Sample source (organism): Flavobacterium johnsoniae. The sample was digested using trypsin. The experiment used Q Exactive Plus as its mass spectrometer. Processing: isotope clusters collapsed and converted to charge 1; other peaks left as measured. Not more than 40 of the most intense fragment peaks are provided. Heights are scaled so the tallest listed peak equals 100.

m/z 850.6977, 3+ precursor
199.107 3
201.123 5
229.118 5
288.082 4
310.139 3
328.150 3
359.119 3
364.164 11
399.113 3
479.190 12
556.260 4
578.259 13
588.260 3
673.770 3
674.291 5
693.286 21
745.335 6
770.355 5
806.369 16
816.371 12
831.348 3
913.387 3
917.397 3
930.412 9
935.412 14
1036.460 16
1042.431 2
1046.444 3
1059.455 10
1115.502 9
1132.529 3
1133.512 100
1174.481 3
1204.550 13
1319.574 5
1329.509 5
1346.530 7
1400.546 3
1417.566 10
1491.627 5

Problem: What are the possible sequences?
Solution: VEDKSDAANEN[+0.9840]GDAPTEIDVN[+0.9840]GC[+57.0215]K
Probability correct: 98%

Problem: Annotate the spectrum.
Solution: 199.107 -> internal PT, 201.123 -> a2+, 229.118 -> b2+, 288.082 -> internal N[+0.9840]GD, 310.139 -> internal PTE-H2O, 328.150 -> internal PTE, 359.119 -> internal NEN[+0.9840], 364.164 -> y3+, 479.190 -> y4+, 556.260 -> internal PTEID, 578.259 -> y5+, 673.770 -> b13++, 674.291 -> b6+, 693.286 -> y6+, 745.335 -> b7+, 806.369 -> y7+, 816.371 -> b8+, 913.387 -> b9-NH3+, 917.397 -> y8-H2O+, 930.412 -> b9+, 935.412 -> y8+, 1036.460 -> y9+, 1042.431 -> b10-NH3+, 1059.455 -> b10+, 1115.502 -> y10-H2O+, 1133.512 -> y10+, 1174.481 -> b11+, 1204.550 -> y11+, 1319.574 -> y12+, 1329.509 -> b13-NH3+, 1346.530 -> b13+, 1400.546 -> b14-NH3+, 1417.566 -> b14+, 1491.627 -> y14+

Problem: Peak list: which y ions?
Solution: y3, y4, y5, y6, y7, y8, y9, y10, y11, y12 and y14.

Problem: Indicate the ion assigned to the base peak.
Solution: The peak at m/z 1133.512 belongs to y10+, i.e. the last 10 residues (PTEIDVNGCK), charge 1+.